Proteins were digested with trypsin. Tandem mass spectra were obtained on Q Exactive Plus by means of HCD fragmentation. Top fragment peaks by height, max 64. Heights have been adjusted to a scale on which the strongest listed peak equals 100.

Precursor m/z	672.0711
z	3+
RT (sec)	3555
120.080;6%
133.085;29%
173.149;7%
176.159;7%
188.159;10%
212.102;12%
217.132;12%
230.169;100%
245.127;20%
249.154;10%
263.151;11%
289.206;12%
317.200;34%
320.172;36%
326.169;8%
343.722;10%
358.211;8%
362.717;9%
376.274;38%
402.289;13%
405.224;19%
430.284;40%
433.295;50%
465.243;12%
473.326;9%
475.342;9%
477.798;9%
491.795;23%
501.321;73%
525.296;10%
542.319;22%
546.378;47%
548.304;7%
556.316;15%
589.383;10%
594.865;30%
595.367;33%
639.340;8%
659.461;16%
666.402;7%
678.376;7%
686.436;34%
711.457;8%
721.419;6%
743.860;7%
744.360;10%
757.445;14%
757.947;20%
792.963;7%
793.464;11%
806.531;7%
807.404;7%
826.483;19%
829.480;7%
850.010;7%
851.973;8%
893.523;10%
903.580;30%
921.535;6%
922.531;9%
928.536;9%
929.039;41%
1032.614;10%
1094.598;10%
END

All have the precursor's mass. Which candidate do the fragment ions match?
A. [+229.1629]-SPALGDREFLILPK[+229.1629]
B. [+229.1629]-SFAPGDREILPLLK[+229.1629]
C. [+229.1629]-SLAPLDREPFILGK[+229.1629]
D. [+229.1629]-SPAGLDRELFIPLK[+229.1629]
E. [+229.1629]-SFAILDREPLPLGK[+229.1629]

Chosen: C ([+229.1629]-SLAPLDREPFILGK[+229.1629]). Matched b and y ions stand at 3 for A, 2 for B, 18 for C, 3 for D and 5 for E.

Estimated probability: 99%
Peak assignments: [(376.274, "y1 +K[+229.1629]"), (433.295, "y2 +G"), (546.378, "y3 +L"), (659.461, "y4 +I"), (806.531, "y5 +F"), (903.580, "y6 +P"), (1032.614, "y7 +E"), (594.865, "y8^2 +R"), (757.445, "y11^2 +PLD"), (792.963, "y12^2 +A"), (317.200, "b1 +[+229.1629]-S"), (430.284, "b2 +L"), (501.321, "b3 +A"), (711.457, "b5 +PL"), (826.483, "b6 +D"), (491.795, "b7^2 +R"), (556.316, "b8^2 +E"), (678.376, "b10^2 +PF"), (1094.598, "b8-NH3"), (289.206, "a1"), (402.289, "a2"), (473.326, "a3"), (666.402, "p-NH3^3"), (217.132, "int. PF-CO"), (245.127, "int. PF"), (326.169, "int. PLD"), (358.211, "int. PFI"), (120.080, "imm(F)"), (230.169, "whole tag"), (595.367, "y8^2 M+1"), (757.947, "y11^2 M+1"), (793.464, "y12^2 M+1")]